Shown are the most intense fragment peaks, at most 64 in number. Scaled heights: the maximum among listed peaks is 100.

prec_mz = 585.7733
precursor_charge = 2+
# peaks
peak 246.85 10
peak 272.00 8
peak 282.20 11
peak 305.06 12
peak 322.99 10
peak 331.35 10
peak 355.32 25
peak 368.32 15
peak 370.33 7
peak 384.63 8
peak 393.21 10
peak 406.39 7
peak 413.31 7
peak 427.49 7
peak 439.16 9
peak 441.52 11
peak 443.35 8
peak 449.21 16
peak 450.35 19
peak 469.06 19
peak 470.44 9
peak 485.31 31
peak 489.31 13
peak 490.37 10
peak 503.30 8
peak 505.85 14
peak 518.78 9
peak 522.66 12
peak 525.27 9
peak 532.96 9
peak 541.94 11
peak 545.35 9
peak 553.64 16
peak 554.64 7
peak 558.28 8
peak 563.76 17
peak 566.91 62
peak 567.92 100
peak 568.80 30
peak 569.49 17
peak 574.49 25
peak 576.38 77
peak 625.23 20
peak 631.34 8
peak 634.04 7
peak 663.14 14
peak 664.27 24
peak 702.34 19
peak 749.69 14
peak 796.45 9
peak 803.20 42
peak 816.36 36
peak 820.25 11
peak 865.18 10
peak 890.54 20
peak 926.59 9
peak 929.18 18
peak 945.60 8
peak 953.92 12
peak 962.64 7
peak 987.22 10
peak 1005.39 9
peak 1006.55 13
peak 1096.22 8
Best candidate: KLLEM(ox)ATSDM(ox)
Chance of being right: 0.99
Intensity explained: 27% | Bonds covered: 7 of 9 | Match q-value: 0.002 | Order not shown by the fragments: K1-L2, E4-M5
Fragment assignments: {"b3": 355.32, "y3": 368.32, "y4": 469.06, "precursor-H2O²⁺": 576.38, "b5": 631.34, "b6": 702.34, "b7": 803.20, "y7": 816.36, "b8": 890.54, "y8": 929.18, "b9": 1005.39}

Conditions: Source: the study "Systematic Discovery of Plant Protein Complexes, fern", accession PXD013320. Source organism: Ceratopteris richardii. Sample conditions: run type: fraction series; material: frond extract; extract: native extract, size exclusion chromatography. enzyme=trypsin. Acquired on Orbitrap Fusion. The fragment scans are low resolution (about ±0.5 m/z).